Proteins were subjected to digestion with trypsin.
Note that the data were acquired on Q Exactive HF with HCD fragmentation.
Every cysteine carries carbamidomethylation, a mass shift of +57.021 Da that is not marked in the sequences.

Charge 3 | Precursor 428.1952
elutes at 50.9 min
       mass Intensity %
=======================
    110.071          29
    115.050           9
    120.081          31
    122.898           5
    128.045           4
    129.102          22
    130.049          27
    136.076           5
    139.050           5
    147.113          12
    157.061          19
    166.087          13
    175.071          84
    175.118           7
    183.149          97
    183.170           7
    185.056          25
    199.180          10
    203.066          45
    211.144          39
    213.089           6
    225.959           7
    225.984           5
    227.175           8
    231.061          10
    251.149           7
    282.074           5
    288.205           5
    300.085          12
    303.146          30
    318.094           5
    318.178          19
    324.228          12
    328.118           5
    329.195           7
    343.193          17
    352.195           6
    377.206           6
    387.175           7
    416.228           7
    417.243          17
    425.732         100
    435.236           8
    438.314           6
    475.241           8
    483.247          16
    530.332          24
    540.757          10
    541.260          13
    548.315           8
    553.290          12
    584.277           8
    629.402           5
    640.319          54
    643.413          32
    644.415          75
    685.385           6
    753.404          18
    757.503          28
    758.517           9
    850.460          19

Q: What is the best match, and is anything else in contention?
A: DSDDPLSHIHF, very high, 99%

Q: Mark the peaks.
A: 425.732 [y7^2], 183.149 [int(PL-28)], 175.071 [a2], 640.319 [y5], 203.066 [b2], 211.144 [int(PL)], 120.081 [immonium F], 303.146 [y2], 110.071 [immonium H], 185.056 [b2-18], 850.460 [y7], 753.404 [y6], 483.247 [y8^2], 166.087 [y1], 541.260 [y9^2 13C], 553.290 [y4], 300.085 [b3-18], 231.061 [int(DD)], 540.757 [y9^2], 435.236 [int(PLSH)], 584.277 [y10^2], 475.241 [int(SHIH)], 251.149 [int(HI)], 416.228 [y3], 377.206 [y6^2], 213.089 [int(DP)], 318.094 [b3]

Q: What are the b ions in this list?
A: b2 and b3.

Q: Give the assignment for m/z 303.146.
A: The annotation at m/z 303.146 is y2, which stands for the last 2 residues (HF), charge 1+.